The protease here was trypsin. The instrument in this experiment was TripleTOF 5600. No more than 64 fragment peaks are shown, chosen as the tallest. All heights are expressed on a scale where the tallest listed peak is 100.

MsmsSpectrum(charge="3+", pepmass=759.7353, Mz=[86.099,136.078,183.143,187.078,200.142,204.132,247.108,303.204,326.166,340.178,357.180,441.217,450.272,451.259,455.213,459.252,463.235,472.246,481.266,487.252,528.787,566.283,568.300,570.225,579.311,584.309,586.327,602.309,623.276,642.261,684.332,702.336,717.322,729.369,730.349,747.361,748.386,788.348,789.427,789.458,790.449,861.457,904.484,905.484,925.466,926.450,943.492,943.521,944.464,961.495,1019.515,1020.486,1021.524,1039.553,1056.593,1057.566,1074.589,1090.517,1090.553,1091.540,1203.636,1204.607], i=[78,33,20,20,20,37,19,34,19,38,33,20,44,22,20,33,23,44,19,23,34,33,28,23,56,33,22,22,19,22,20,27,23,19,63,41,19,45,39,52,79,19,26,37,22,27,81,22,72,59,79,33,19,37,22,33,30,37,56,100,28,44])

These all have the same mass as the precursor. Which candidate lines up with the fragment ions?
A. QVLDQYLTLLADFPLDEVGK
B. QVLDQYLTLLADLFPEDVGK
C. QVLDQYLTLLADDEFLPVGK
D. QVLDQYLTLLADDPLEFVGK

The answer is D.

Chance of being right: 0.99
Peaks accounted for:
204.132  y2
303.204  y3
450.272  y4
579.311  y5
789.458  y7
904.484  y8
1019.515  y9
1090.553  y10
1203.636  y11
602.309  y11^2
584.309  b5
747.361  b6
961.495  b8
1074.589  b9
566.283  b5-H2O
729.369  b6-H2O
730.349  b6-NH3
943.492  b8-H2O
944.464  b8-NH3
1056.593  b9-H2O
1057.566  b9-NH3
200.142  a2
357.180  LDQ internal
455.213  DPLE internal
586.327  PLEFV internal
86.099  L/I immonium
136.078  Y immonium